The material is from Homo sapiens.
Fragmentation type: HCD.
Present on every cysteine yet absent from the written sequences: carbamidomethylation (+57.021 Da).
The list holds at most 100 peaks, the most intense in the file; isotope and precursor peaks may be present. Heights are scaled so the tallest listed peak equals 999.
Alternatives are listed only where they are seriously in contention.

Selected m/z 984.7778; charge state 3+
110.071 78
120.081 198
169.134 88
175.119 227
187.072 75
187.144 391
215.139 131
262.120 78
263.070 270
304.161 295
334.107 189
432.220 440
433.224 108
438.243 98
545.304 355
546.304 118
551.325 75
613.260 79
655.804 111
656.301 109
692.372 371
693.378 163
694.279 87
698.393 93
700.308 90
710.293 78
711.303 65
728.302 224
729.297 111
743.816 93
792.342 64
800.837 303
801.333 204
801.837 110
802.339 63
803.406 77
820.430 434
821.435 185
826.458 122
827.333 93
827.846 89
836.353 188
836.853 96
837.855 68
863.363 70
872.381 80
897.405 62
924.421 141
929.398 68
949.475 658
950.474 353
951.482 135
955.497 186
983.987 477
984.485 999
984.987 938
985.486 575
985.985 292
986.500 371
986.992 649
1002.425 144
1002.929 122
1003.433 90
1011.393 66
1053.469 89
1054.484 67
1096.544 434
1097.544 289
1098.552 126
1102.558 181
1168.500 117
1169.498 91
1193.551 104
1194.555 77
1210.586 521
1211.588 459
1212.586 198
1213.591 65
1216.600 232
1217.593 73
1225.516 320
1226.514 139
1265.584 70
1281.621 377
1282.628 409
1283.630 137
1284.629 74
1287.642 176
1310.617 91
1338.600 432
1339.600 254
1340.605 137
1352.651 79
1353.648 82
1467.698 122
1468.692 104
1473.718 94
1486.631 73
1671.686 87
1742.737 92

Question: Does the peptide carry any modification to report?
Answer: Yes. What should be reported: oxidation on M13.

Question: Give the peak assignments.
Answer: 175.119 [y1]; 304.161 [y2]; 432.220 [y3]; 545.304 [y4]; 692.372 [y5]; 820.430 [y6]; 949.475 [y7]; 1096.544 [y8]; 1210.586 [y9]; 1281.621 [y10]; 1352.651 [y11]; 1467.698 [y12]; 215.139 [b2]; 728.302 [b6]; 924.421 [b8]; 1053.469 [b9]; 1168.500 [b10]; 1225.516 [b11]; 613.260 [b11 2+]; 1338.600 [b12]; 800.837 [b14 2+]; 1671.686 [b15]; 836.353 [b15 2+]; 1742.737 [b16]; 1002.425 [b18 2+]; 803.406 [y6-NH3]; 1193.551 [y9-NH3]; 710.293 [b6-H2O]; 187.144 [a2]; 700.308 [a6]; 187.072 [int(DA)]; 262.120 [int(NF)]; 263.070 [int(M[+15.9949]D)]; 334.107 [int(M[+15.9949]DA)]; 110.071 [H immonium]; 120.081 [F immonium]; 433.224 [y3 M+1]; 546.304 [y4 M+1]; 693.378 [y5 M+1]; 801.333 [b14 2+ M+1]; 801.837 [b14 2+ M+2]; 802.339 [b14 2+ M+3]; 821.435 [y6 M+1]; 836.853 [b15 2+ M+1]; 950.474 [y7 M+1]; 951.482 [y7 M+2]; 1002.929 [b18 2+ M+1]; 1003.433 [b18 2+ M+2]; 1097.544 [y8 M+1]; 1098.552 [y8 M+2]; 1169.498 [b10 M+1]; 1194.555 [y9-NH3 M+1]; 1211.588 [y9 M+1]; 1212.586 [y9 M+2]; 1213.591 [y9 M+3]; 1226.514 [b11 M+1]; 1282.628 [y10 M+1]; 1283.630 [y10 M+2]; 1284.629 [y10 M+3]; 1339.600 [b12 M+1]; 1340.605 [b12 M+2]; 1353.648 [y11 M+1]; 1468.692 [y12 M+1]

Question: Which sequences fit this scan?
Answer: TLDCTHPVEDGIM[+15.9949]DAANFEQFLQER
Confidence: 99%
Runners-up: none found